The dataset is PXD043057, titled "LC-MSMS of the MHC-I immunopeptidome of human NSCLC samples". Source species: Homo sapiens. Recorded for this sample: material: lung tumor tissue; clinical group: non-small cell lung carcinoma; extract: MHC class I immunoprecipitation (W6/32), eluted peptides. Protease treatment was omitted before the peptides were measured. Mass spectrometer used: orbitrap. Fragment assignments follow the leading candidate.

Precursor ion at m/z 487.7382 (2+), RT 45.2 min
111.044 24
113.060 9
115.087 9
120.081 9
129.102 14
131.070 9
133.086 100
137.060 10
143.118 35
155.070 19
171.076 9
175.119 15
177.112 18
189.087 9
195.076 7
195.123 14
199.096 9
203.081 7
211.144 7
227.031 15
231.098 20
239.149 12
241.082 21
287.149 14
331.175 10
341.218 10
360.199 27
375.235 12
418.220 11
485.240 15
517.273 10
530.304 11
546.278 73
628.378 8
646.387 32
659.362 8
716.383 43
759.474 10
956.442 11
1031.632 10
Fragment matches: y3 +GRW = 418.220, y5 +GA = 546.278, y6 +L = 659.362, y7 +G = 716.383, b2-H2O = 241.082, a2 = 231.098
Top hit: EEGLGAGRW - 99%
Modified residues: none; Chemical formula: C42H63N13O14; Monoisotopic mass: 973.4617 Da; Precursor mass error: +0.1 ppm; Explained intensity: 25%; Cleavages seen: 4 of 8; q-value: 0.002; From protein: Protein phosphatase Slingshot homolog 1 (SSH1, Q8WYL5); Measured neutral mass: 973.462 Da; Order not shown by the fragments: G5-A6, G7-W9